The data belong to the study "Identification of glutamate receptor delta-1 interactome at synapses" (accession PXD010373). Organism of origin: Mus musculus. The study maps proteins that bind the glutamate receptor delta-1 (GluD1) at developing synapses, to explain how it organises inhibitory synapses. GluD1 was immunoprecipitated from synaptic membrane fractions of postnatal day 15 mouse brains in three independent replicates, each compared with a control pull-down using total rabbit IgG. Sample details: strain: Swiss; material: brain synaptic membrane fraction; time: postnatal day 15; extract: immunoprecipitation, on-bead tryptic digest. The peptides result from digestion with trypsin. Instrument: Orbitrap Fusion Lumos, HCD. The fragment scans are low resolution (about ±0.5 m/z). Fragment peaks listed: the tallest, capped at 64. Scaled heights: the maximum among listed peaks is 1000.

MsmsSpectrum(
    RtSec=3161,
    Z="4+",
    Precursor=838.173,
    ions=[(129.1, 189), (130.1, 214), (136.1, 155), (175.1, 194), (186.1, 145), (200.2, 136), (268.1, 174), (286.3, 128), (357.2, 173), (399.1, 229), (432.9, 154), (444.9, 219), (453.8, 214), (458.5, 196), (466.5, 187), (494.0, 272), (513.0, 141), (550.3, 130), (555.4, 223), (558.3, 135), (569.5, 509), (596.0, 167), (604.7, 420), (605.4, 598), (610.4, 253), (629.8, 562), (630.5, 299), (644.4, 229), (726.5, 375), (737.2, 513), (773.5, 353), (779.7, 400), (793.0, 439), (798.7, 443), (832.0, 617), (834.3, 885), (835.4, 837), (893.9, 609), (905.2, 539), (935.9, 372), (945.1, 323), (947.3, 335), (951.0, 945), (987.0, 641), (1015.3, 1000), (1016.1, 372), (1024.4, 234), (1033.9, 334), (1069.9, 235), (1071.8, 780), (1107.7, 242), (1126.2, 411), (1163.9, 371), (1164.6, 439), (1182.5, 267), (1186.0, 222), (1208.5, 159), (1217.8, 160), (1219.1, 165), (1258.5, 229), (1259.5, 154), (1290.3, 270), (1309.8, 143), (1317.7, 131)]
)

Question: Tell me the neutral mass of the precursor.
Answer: 3348.663 Da; that is (m/z − 1.00728) times 4.

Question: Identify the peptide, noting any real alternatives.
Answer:
#1 TVQHQDSQVNALEITPDRSMIAAAGYQHIR	99%

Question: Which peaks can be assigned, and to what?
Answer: {"136.1": "imm(Y)", "175.1": "y1", "399.1": "b7^2", "458.5": "y8^2", "494.0": "y9^2", "550.3": "y10^2", "569.5": "b10^2", "604.7": "b11^2", "773.5": "y6", "893.9": "y16^2", "951.0": "y17^2", "1015.3": "y18^2", "1071.8": "y19^2", "1126.2": "b20^2", "1164.6": "y21^2", "1182.5": "b21^2", "1208.5": "b11", "1317.7": "y12 or b25^2"}